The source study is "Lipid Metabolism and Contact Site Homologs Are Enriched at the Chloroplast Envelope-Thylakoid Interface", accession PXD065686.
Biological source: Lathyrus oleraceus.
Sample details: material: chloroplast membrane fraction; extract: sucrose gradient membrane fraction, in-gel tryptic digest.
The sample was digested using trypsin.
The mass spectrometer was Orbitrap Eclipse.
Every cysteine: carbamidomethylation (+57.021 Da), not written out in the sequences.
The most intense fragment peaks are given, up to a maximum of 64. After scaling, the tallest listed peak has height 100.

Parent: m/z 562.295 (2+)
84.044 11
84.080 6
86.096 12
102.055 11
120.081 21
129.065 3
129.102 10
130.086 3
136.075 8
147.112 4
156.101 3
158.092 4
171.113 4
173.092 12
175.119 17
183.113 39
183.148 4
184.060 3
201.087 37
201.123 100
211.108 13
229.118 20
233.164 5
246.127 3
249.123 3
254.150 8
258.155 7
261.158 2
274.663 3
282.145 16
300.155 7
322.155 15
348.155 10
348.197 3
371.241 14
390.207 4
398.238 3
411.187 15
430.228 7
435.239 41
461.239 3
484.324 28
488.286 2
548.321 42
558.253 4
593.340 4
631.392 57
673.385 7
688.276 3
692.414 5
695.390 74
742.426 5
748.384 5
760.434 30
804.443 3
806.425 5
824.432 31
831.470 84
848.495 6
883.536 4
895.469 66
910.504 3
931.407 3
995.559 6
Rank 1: EVAEFLLM(ox)R (0.99)
Mods: oxidation on M8
Formula: C50H82N12O15S
Calculated mass: 1122.5743 Da
Matched intensity: 83%
Protein: Protein DJ-1 C (KIW84_073214, A0A9D4VNJ2)
Protein's organism: Pisum sativum
Neutral mass: 1122.575 Da
Fragment matches:
84.044  E-H2O immonium
86.096  L/I immonium
102.055  a1
120.081  F immonium
158.092  y1-NH3
171.113  int(VA)
173.092  int(AE-CO)
175.119  y1
201.087  int(AE)
201.123  a2
211.108  b2-H2O
229.118  b2
233.164  int(FL-CO)
258.155  y2-CH4SO
261.158  int(FL)
274.663  y4^2
282.145  b3-H2O
300.155  b3
322.155  y2
348.155  int(AEF)
348.197  y5^2
371.241  y3-CH4SO
411.187  b4-H2O
435.239  y3
461.239  int(AEFL)
484.324  y4-CH4SO
548.321  y4
558.253  b5-H2O
631.392  y5-CH4SO
695.390  y5
760.434  y6-CH4SO
806.425  y6-H2O
824.432  y6
831.470  y7-CH4SO
895.469  y7